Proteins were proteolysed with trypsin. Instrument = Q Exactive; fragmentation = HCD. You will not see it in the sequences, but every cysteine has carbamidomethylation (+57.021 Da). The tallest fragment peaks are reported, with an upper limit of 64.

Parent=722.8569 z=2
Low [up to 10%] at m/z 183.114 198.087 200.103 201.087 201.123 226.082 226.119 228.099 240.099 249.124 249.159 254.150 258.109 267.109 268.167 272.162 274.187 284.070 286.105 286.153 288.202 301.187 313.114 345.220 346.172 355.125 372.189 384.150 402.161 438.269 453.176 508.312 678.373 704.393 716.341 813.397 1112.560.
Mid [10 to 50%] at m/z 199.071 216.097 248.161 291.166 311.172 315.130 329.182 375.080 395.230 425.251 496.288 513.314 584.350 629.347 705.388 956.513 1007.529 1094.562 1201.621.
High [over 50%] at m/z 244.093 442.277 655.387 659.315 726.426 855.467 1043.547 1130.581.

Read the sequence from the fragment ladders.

Charge 2+ and m/z 722.8569 put the neutral mass of the precursor at 1443.699 Da.

y ladder (C-terminus first), start = water + proton (19.018):
y2 288.202: +269.184 = a gap, perhaps L/I + R
y3 345.220: +57.018 = G
y4 442.277: +97.057 = P
y5 513.314: +71.037 = A
y6 584.350: +71.036 = A
y7 655.387: +71.037 = A
y8 726.426: +71.039 = A
y9 855.467: +129.041 = E
y10 956.513: +101.046 = T
y11 1043.547: +87.034 = S
y12 1130.581: +87.034 = S
y13 1201.621: +71.040 = A
Intact peptide (MH+) less the final y ion: 243.09 = a gap, perhaps D + Q, or E + N, or G + W

Take a proton (1.007) as the start and read the b series from the N-terminus:
b(n) 244.093: +243.086 = a gap, perhaps D + Q, or E + N, or G + W
b(n) 315.130: +71.037 = A
b(n) 402.161: +87.031 = S

Together the steps give [243.086]ASSTEAAAAPG[269.184], with each open stretch written as its mass.

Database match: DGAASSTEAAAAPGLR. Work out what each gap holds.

- DGA: calculated 243.086, observed 243.086
- LR: calculated 269.185, observed 269.184
Total: 1443.695 Da calculated, 1443.699 Da from the precursor.

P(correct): 99%
Labelled peaks:
200.103 internal GAA
201.087 internal EA
216.097 a3
226.082 b3-H2O
226.119 internal APG
244.093 b3
268.167 internal PGL
288.202 y2
311.172 internal AAAP
315.130 b4
345.220 y3
384.150 b5-H2O
402.161 b5
425.251 y4-NH3
442.277 y4
496.288 y5-NH3
513.314 y5
584.350 y6
655.387 y7
726.426 y8
855.467 y9
956.513 y10
1043.547 y11
1112.560 y12-H2O
1130.581 y12
1201.621 y13